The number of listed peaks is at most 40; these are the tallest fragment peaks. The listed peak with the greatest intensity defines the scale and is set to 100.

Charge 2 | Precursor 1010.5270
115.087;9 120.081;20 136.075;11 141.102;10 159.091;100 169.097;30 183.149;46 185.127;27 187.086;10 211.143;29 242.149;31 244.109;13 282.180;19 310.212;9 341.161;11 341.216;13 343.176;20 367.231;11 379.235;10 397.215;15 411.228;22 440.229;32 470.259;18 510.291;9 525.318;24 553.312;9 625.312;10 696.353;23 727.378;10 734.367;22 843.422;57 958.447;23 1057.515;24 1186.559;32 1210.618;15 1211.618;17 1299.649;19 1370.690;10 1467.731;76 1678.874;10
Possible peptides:
1) VGWPLPAIEVDFPEGIDR[+10.0083] (prob. 99%)
Modifications: a heavy SILAC label on R18
Formula: C88[13C]6H140N18[15N]4O27
Monoisotopic mass: 2019.0341 Da
Precursor error: +2.6 ppm
Matched intensity: 79%
Bond coverage: 12 of 17
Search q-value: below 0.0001
Source protein: Probable ATP-dependent RNA helicase DHX37 (DHX37, Q8IY37)
Residues: 1043-1060
Protein's organism: Homo sapiens
Peak identities:
120.08: imm(F)
141.10: PA-CO internal
159.09: imm(W)
169.10: PA internal
183.15: PL-CO internal
185.13: y1
211.14: PL internal
244.11: GW internal
282.18: LPA internal
341.16: GWP internal
343.18: b3
379.24: PLPA internal
440.23: b4
470.26: y4
510.29: PAIEV internal
525.32: a5
553.31: b5
696.35: y6
734.37: y13++
843.42: y7
958.45: y8
1057.52: y9
1186.56: y10
1299.65: y11
1370.69: y12
1467.73: y13

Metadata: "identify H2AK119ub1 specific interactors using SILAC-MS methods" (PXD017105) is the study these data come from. The analysed material came from Homo sapiens. Recorded for this sample: strain: HEK293T; material: nuclear extract pull-down; extract: mononucleosome pull-down, in-gel digest; bait: H2AK119ub1 mononucleosome and unmodified H2A mononucleosome mixed. Proteins were digested with trypsin. The instrument in this experiment was Q Exactive; ions were fragmented by HCD.